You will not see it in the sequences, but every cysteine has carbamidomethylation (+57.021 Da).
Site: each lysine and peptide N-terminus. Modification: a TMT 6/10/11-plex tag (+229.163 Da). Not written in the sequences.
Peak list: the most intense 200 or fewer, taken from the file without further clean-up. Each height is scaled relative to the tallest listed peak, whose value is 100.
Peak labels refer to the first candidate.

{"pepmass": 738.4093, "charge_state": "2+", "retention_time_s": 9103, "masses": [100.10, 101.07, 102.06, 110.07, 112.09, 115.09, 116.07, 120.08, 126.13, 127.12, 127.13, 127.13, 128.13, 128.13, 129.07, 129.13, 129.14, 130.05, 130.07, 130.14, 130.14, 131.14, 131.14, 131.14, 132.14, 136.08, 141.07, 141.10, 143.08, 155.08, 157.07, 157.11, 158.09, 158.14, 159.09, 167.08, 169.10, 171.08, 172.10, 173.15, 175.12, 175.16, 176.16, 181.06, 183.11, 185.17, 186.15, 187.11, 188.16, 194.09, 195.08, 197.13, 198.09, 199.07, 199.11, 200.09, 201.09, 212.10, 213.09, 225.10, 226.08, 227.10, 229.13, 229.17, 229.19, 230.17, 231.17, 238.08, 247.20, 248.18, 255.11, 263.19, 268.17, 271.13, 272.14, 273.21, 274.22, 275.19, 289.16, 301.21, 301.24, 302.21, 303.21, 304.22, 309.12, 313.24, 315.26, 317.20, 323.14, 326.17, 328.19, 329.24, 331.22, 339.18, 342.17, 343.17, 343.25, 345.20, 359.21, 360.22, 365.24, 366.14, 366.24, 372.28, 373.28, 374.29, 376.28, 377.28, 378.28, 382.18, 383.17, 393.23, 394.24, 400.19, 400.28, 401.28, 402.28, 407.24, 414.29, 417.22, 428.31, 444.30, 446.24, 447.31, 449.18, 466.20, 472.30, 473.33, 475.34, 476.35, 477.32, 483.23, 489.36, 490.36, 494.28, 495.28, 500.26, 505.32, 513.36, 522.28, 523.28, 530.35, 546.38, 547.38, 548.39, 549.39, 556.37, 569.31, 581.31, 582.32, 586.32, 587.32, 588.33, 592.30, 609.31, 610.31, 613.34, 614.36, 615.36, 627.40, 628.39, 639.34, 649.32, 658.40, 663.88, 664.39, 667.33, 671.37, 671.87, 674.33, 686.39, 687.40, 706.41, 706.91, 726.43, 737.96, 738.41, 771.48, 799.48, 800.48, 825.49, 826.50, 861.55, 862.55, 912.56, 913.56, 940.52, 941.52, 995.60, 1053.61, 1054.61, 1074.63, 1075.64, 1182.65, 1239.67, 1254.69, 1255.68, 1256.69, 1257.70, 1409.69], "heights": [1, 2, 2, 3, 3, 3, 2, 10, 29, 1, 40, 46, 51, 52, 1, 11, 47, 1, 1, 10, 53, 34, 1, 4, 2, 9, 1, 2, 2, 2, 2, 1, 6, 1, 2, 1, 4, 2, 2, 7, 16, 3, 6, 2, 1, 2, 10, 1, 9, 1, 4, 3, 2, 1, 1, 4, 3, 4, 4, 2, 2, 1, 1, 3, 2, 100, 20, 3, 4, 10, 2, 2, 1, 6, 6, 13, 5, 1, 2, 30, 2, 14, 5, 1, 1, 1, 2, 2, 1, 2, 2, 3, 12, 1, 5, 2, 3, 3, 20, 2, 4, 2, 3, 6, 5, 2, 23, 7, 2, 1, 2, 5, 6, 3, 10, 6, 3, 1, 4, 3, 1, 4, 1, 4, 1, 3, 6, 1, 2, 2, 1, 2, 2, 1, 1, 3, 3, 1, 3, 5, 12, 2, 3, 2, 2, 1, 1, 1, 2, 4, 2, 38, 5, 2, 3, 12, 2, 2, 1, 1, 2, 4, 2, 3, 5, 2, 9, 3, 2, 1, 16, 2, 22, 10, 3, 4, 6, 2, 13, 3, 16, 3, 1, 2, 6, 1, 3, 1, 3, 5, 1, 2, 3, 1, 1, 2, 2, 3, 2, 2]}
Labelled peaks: y1 (175.12) | y2 (289.16) | y3 (417.22) | y5(2+) (339.18) | b1 (359.21) | b2 (472.30) | b3 (587.32) | b4 (686.39) | b5 (799.48) | b6 (912.56) | y1-18 (157.11) | y1-17 (158.09) | y3-17 (400.19) | y4-64 (500.26) | y5-64 (613.34) | y6-64 (726.43) | y7-64 (825.49) | y8-64 (940.52) | y9-64 (1053.61) | b3-18 (569.31) | b7-64 (995.60) | a1 (331.22) | a2 (444.30) | a4 (658.40) | a5 (771.48) | prec-64(2+) (706.41) | prec(2+) (738.41) | LDV internal (328.19) | imm(Q) (101.07) | imm(E) (102.06) | imm(R-17) (112.09) | whole tag (230.17) | reporter ion (126.13) | reporter ion (127.12) | reporter ion (127.13) | reporter ion (127.13) | reporter ion (128.13) | reporter ion (128.13) | reporter ion (129.13) | reporter ion (129.14) | reporter ion (130.14) | reporter ion (130.14) | reporter ion (131.14) | reporter ion (131.14) | reporter ion (131.14) | reporter ion iso1 (132.14) | whole tag iso1 (231.17) | b1 iso1 (360.22) | b3 iso1 (588.33) | b4 iso1 (687.40) | prec-64(2+) iso1 (706.91) | b5 iso1 (800.48) | y7-64 iso1 (826.50) | b6 iso1 (913.56) | y8-64 iso1 (941.52) | y9-64 iso1 (1054.61)
Candidate sequences:
- ELDVLLM(+15.99)QNR, 0.99
Mods: oxidation on M7; Elemental formula: C60[13C]4H111N16[15N]O20S; Monoisotopic mass: 1474.8017 Da; Error: +1.6 ppm; Cleavages seen: 9 of 9; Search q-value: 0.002; Protein's organism: Emiliania huxleyi; Neutral mass: 1474.804 Da

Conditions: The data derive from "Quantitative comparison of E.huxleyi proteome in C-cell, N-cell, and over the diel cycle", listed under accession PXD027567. Sample: Emiliania huxleyi. Proteolysis was carried out with trypsin. Acquisition details: instrument Q Exactive HF, fragmentation HCD.